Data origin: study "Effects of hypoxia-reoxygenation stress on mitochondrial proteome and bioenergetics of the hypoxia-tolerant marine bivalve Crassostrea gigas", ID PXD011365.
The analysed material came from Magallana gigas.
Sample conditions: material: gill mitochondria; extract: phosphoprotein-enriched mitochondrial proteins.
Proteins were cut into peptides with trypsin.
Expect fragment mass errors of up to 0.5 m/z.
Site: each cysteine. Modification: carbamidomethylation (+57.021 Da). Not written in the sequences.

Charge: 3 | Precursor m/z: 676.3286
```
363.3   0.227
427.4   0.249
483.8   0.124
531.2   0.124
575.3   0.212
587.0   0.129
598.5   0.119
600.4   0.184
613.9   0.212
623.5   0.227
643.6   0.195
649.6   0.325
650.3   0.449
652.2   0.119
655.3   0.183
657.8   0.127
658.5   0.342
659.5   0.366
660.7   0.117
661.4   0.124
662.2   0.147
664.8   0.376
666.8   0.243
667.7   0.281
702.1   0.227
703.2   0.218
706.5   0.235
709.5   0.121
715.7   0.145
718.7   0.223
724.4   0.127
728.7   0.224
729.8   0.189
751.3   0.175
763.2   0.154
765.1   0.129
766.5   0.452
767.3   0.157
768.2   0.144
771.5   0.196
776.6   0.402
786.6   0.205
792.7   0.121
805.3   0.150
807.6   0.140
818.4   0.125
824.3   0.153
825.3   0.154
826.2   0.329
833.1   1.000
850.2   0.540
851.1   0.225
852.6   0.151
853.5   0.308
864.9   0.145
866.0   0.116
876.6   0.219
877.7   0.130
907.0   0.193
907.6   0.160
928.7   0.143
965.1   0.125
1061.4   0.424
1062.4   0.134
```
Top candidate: HQNIVNFLDCYFLSEK
Match confidence: secure
PTMs: only the fixed ones; Elemental formula: C92H135N23O27S; Calculated monoisotopic mass: 2025.9618 Da; Error: +1.0 ppm; Share of listed intensity explained: 29%; Cleavages seen: 9 of 15; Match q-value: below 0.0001
Fragment assignments: y3 +SEK (363.3), y5 +FL (623.5), y6 +Y (786.6), y8 +DC (1061.4), y10++ +FL (661.4), y11++ +N (718.7), b6 (706.5), b7 +F (853.5), b7++ (427.4), b8++ +L (483.8), b12++ (776.6), b13++ +L (833.1), b14++ +S (876.6), y8 13C (1062.4)